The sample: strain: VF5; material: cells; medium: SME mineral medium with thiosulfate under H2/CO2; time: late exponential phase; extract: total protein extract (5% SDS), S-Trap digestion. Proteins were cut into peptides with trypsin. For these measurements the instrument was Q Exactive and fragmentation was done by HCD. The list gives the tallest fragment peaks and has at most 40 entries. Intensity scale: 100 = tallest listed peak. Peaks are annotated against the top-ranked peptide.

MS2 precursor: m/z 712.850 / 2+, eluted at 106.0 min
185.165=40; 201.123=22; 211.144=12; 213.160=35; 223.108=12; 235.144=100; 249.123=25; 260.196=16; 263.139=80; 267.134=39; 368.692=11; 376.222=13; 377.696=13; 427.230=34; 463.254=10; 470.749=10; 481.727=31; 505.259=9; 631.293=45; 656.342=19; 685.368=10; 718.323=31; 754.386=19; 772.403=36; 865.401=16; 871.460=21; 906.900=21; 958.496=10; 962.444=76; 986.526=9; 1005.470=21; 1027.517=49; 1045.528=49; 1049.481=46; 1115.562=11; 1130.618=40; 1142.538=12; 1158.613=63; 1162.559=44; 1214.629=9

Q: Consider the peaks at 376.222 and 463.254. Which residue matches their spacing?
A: Delta = 87.032; match: serine (S) (residue mass 87.032).

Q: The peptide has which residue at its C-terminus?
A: Lysine, written K.

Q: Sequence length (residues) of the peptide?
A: A total of 12 residues.

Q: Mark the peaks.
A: 235.14 = a2, 263.14 = b2, 962.44 = y8, 1049.48 = y9, 631.29 = y5, 1162.56 = y10, 185.17 = int(VL-CO), 213.16 = int(VL), 481.73 = y8++, 718.32 = y6, 201.12 = int(LS), 376.22 = b3, 463.25 = b4

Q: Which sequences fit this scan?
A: YVLSPFSPEEEK (confidence 99%)
Likely interfering peptide: RIQEGTSVSSLFT, charge 2, m/z 712.88; its peaks: 267.13 = y2, 871.46 = b8, 958.50 = b9, 1045.53 = b10, 1158.61 = b11